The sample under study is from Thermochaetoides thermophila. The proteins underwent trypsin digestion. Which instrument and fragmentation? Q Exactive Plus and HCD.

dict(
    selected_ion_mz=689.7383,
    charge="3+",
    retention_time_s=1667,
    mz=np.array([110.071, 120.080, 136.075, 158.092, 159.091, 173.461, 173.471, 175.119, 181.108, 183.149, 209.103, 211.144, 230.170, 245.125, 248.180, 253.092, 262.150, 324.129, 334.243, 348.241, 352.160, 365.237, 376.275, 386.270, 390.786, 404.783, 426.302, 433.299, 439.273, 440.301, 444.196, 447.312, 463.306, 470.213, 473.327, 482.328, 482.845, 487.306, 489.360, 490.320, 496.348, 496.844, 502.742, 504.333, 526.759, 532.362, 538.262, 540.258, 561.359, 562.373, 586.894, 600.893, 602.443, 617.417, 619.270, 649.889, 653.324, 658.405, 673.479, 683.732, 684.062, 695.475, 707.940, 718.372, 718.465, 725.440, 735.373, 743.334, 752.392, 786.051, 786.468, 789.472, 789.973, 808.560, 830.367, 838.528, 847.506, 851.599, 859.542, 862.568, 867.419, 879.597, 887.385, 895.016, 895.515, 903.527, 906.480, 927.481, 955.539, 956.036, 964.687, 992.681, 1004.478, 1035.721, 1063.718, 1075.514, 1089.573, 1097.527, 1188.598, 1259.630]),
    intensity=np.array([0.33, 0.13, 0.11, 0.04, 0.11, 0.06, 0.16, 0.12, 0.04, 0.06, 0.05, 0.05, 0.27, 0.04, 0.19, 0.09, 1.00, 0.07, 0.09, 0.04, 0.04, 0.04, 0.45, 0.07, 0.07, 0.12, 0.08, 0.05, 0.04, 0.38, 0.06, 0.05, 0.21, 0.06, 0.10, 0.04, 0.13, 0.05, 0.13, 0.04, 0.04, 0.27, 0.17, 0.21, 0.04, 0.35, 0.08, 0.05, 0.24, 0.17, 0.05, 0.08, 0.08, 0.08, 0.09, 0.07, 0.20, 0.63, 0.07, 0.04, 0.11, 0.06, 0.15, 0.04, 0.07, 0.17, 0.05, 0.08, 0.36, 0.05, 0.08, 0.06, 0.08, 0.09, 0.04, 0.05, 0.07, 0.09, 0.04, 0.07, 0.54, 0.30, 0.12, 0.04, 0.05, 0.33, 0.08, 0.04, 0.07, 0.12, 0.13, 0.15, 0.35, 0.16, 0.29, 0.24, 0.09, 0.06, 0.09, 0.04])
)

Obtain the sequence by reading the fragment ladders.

A neutral mass of 2066.193 Da follows from the precursor at m/z 689.7383 with charge 3+.

From the C-terminus, the y series, with water plus one proton (19.018) as its origin:
y1 175.119: +156.101 = R
y2 262.150: +87.031 = S
y ion 653.324: +391.174 = a gap (residues unknown)
y ion 752.392: +99.068 = V
y ion 867.419: +115.027 = D
y ion 1004.478: +137.059 = H
y ion 1075.514: +71.036 = A
y ion 1188.598: +113.084 = L/I
y ion 1259.630: +71.032 = A
From the final y ion to the whole peptide (MH+): 807.57 = a gap (residues unknown)

b series, N-terminal end first, starting from the mass of a proton (1.007):
b1 386.270: +385.263 = R with the terminal +229.16
b ion 695.475: +309.205 = a gap (residues unknown)
b ion 808.560: +113.085 = L/I
b ion 879.597: +71.037 = A
b ion 992.681: +113.084 = L/I
b ion 1063.718: +71.037 = A

Partial sequence: [TMT6plex]-R{309.205}LALAHDV{391.174}SR. Leu and Ile weigh the same, so both are written L.

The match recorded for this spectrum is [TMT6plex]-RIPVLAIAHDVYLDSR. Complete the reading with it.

IPV accounts for the 309.205 gap (calc. 309.205).
YLD accounts for the 391.174 gap (calc. 391.174).
Whole peptide: calculated 2066.184 Da, measured 2066.193.

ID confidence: 0.90
Peak labels:
110.071: immonium H
136.075: immonium Y
158.092: y1-NH3
175.119: y1
181.108: int(AH-CO)
183.149: int(IP-CO)
209.103: int(AH)
211.144: int(IP)
230.170: whole tag
245.125: y2-NH3
253.092: int(HD)
262.150: y2
324.129: int(AHD)
348.241: b4^2+
352.160: int(HDV)
386.270: b1
404.783: b5^2+
440.301: b6^2+
482.328: b2-NH3
496.844: b7^2+
502.742: y8^2+
532.362: b8^2+
538.262: y9^2+
600.893: b9^2+
649.889: b10-NH3^2+
653.324: y5
658.405: b10^2+
683.732: precursor-H2O^3+
684.062: precursor-NH3^3+
695.475: b4
707.940: b11^2+
752.392: y6
789.472: b12^2+
789.973: b12^2+ isotope
808.560: b5
851.599: a6
862.568: b6-NH3
867.419: y7
879.597: b6
895.016: b14-NH3^2+
895.515: b14-NH3^2+ isotope
903.527: b14^2+
964.687: a7
992.681: b7
1004.478: y8
1035.721: a8
1063.718: b8
1075.514: y9
1188.598: y10
1259.630: y11